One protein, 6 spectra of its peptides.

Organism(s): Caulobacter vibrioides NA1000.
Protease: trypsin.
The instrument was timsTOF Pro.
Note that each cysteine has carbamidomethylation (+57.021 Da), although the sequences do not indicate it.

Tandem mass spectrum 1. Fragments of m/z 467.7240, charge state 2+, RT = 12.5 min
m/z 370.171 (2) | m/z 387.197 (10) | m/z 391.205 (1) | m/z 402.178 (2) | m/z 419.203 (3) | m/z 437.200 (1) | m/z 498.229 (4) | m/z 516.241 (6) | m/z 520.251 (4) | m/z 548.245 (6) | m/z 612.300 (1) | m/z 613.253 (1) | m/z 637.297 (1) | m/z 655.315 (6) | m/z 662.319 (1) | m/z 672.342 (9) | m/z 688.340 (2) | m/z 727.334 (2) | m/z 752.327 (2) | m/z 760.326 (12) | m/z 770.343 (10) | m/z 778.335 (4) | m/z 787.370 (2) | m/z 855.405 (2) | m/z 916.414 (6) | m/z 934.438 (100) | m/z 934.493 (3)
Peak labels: y3 +PDR at 387.197, y4 +E at 516.241, y5 +R at 672.342, y6 +D at 787.370, b3 +FDR at 419.203, b4 +E at 548.245, b6 +PD at 760.326, y3-NH3 at 370.171, y4-H2O at 498.229, y5-NH3 at 655.315, y6-NH3 at 770.343, b3-NH3 at 402.178, a3 at 391.205, a4 at 520.251, precursor at 934.438
Peptide matches:
* FDREPDR (confidence 99%)

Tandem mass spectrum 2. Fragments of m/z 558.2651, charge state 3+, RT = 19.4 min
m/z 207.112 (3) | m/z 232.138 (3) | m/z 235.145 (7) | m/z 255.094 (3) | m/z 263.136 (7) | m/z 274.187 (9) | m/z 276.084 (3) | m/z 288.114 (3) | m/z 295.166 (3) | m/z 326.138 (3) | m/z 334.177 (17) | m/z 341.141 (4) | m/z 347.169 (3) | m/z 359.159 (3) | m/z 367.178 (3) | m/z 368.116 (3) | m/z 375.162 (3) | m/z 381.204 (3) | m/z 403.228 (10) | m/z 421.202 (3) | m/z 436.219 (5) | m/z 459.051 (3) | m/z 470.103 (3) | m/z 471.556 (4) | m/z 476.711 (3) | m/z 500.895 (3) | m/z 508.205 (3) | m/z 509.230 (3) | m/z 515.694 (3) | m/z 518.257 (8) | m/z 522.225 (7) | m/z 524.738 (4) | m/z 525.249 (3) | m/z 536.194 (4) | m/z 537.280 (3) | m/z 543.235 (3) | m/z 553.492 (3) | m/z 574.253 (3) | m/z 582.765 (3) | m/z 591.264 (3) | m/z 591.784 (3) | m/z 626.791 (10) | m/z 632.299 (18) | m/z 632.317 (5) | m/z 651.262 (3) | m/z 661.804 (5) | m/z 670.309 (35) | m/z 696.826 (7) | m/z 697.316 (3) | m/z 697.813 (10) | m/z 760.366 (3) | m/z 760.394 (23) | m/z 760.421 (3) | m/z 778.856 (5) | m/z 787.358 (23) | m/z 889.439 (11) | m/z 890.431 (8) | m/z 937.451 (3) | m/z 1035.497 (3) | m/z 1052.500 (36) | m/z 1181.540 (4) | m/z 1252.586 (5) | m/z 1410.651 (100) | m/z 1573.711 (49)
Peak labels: y2 +VR at 274.187, y3 +E at 403.228, y4 +D at 518.257, y5 +N at 632.299, y6 +K at 760.394, y7 +E at 889.439, y8 +Y at 1052.500, y9 +E at 1181.540, y10 +A at 1252.586, y10 2+ at 626.791, y11 2+ +S at 670.309, y12 +A at 1410.651, y13 +Y at 1573.711, y13 2+ at 787.358, b2 +VY at 263.136, b3 +A at 334.177, b4 +S at 421.202, y7-H2O 2+ at 436.219, y9-NH3 2+ at 582.765, y11-NH3 2+ at 661.804, y12-H2O 2+ at 696.826, y12-NH3 2+ at 697.316, a2 at 235.145, internal ASAE at 359.159
Peptide matches:
* VYASAEYEKNDEVR (confidence 99%)

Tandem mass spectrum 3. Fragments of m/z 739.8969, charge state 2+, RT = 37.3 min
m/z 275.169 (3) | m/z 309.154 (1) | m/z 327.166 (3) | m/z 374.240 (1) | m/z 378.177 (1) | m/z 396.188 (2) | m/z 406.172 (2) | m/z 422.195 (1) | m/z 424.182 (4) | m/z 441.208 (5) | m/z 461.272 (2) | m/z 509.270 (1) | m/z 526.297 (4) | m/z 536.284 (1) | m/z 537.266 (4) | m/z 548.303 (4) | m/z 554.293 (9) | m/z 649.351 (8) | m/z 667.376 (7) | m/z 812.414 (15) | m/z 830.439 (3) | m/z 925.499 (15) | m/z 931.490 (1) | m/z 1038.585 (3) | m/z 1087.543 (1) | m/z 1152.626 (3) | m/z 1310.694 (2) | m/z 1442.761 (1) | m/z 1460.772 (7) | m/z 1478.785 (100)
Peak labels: y3 +AGK at 275.169, y4 +V at 374.240, y5 +S at 461.272, y6 +S at 548.303, y7 +T at 649.351, y8 +Y at 812.414, y9 +I at 925.499, y10 +I at 1038.585, y11 +N at 1152.626, y13 +GT at 1310.694, b4 at 327.166, b5 +N at 441.208, b6 +I at 554.293, b7 +I at 667.376, b8 +Y at 830.439, b9 +T at 931.490, b4-H2O at 309.154, b5-NH3 at 424.182, b6-H2O at 536.284, b6-NH3 at 537.266, b11-H2O at 1087.543, a6 at 526.297, precursor at 1478.785
Peptide matches:
* PAGTNIIYTSSVAGK (confidence 99%)

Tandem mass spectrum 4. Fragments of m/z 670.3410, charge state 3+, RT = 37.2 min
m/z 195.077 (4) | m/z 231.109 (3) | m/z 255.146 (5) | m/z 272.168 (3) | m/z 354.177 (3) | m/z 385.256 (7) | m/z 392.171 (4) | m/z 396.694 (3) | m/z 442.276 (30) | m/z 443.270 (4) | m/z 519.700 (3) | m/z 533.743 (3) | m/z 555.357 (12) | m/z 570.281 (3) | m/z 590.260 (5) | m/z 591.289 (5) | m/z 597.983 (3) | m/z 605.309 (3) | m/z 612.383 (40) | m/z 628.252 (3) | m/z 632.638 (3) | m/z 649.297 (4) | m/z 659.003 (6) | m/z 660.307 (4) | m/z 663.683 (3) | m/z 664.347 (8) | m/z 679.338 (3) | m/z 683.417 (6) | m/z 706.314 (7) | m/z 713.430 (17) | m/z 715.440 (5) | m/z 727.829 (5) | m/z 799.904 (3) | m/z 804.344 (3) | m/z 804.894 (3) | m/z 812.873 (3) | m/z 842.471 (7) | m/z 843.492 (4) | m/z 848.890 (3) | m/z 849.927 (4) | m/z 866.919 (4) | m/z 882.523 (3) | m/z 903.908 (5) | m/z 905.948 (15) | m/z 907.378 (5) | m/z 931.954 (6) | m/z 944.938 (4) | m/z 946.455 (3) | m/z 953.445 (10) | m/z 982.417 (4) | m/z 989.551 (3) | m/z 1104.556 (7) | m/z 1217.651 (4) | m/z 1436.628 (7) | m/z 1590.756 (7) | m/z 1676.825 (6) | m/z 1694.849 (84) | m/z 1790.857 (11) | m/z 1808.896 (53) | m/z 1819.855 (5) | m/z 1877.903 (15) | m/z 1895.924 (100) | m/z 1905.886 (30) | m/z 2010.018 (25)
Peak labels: y2 +PR at 272.168, y3 +L at 385.256, y4 +G at 442.276, y5 +L at 555.357, y6 +G at 612.383, y7 +T at 713.430, y8 +E at 842.471, y9 +F at 989.551, y10 +D at 1104.556, y11 +I at 1217.651, y15 at 1694.849, y16 +N at 1808.896, y17 +S at 1895.924, b13 2+ at 727.829, b15 2+ +LG at 812.873, y2-NH3 at 255.146, y15-H2O at 1676.825, y17-H2O at 1877.903, b13-H2O at 1436.628, internal PNEHI at 591.289, internal PNEHID at 706.314
Peptide matches:
* ISNPNEHIDFETGLGLPR (confidence 99%)

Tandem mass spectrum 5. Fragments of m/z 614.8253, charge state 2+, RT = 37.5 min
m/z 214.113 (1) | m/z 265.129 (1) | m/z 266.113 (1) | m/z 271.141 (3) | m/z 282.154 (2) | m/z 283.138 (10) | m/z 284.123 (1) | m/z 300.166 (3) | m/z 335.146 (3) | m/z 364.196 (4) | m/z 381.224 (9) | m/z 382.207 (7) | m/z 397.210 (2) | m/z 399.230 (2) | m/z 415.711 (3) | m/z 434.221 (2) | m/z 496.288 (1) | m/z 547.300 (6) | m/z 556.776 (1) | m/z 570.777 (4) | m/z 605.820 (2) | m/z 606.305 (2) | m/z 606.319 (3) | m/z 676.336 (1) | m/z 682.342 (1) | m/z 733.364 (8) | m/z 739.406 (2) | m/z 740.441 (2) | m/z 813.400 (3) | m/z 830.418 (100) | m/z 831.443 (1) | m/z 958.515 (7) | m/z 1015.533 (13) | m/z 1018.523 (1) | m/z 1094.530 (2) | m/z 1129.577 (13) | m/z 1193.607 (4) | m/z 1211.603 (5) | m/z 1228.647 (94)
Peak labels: y2 +CR at 335.146, y3 +V at 434.221, y4 +I at 547.300, y5 +E at 676.336, y6 +G at 733.364, y7 +P at 830.418, y7 2+ at 415.711, y8 +K at 958.515, y9 +G at 1015.533, y10 +N at 1129.577, b3 +VNG at 271.141, b4 +K at 399.230, b5 +P at 496.288, b7 +GE at 682.342, y7-NH3 at 813.400, y10-NH3 2+ at 556.776, b4-H2O at 381.224, b4-NH3 at 382.207, precursor-H2O 2+ at 605.820, precursor-NH3 2+ at 606.319, precursor at 1228.647, internal PGE-H2O at 266.113, internal PGE at 284.123, internal NGK at 300.166, internal PGEI at 397.210
Peptide matches:
* VNGKPGEIVCR (confidence 99%)

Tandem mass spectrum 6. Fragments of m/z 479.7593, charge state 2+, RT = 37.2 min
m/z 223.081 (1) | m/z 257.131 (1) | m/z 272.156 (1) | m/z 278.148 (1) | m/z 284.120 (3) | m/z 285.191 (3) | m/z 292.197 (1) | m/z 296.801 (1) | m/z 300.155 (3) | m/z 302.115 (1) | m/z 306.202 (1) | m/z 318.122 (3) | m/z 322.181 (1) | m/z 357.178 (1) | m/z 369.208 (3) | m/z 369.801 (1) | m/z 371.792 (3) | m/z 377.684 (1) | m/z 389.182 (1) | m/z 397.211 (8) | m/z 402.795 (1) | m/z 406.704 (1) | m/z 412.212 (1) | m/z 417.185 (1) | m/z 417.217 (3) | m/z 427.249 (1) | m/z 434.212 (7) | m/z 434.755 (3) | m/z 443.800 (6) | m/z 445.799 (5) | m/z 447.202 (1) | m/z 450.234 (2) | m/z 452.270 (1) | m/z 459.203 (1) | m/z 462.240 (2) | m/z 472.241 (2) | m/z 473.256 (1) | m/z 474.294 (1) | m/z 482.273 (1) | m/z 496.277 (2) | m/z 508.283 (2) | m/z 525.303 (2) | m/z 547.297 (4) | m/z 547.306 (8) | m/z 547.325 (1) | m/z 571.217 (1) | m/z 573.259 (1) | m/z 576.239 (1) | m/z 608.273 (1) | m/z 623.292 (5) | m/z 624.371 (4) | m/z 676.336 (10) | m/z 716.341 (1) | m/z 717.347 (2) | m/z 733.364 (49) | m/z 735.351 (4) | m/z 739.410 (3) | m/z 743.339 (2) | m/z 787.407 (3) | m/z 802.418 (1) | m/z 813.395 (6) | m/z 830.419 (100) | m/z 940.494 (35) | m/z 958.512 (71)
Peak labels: y3 +VCR at 434.212, y4 +I at 547.306, y5 +E at 676.336, y6 +G at 733.364, y7 +P at 830.419, b4 at 412.212, b5 +I at 525.303, b6 +V at 624.371, y2-NH3 at 318.122, y3-NH3 at 417.185, y6-NH3 at 716.341, y7-NH3 at 813.395, y7-H2O 2+ at 406.704, b5-NH3 at 508.283, precursor at 958.512, internal GEI at 300.155, internal PGEIV at 496.277
Peptide matches:
* KPGEIVCR (confidence 99%)

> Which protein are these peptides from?
TonB-dependent outer membrane receptor ChvT (chvT, A0A0H3CCA6).

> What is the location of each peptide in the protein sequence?
VYASAEYEKNDEVR (217-230), VNGKPGEIVCR (550-560), KPGEIVCR (553-560), PAGTNIIYTSSVAGK (805-819), ISNPNEHIDFETGLGLPR (962-979), FDREPDR (1062-1068).

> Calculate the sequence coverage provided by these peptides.
They account for 65 of the protein's 1093 residues (6%).